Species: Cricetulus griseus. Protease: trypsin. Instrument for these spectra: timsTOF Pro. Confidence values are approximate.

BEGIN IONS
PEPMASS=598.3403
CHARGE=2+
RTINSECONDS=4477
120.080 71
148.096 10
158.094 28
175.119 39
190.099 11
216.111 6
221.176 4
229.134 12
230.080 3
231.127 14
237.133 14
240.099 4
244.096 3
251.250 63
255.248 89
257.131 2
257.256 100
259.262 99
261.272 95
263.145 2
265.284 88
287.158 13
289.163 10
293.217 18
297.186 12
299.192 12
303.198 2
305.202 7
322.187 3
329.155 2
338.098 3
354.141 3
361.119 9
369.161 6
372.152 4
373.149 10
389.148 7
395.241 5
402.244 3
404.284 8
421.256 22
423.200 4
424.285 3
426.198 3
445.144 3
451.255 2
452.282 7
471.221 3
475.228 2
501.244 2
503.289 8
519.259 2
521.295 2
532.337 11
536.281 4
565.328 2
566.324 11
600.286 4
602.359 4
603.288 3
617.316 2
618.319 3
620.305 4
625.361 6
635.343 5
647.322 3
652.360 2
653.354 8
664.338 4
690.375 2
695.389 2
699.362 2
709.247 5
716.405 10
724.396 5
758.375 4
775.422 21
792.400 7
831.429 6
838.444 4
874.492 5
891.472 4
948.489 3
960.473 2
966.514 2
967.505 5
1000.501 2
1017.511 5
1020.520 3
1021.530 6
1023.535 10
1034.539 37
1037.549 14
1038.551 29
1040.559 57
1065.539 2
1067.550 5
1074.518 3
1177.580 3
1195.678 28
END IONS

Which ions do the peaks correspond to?
  175.119 y1 +R
  322.187 y2 +F
  421.256 y3 +V
  536.281 y4 +D
  664.338 y5 +Q
  792.400 y6 +Q
  404.284 b1 +[TMTpro]-V
  532.337 b2 +Q
  775.422 b4 +QD
  874.492 b5 +V
  158.094 y1-NH3
  519.259 y4-NH3
  647.322 y5-NH3
  1195.678 precursor
  120.080 F immonium

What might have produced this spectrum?
[TMTpro]-VQQDVFR
Match confidence: 0.99
Alternative assignments: none found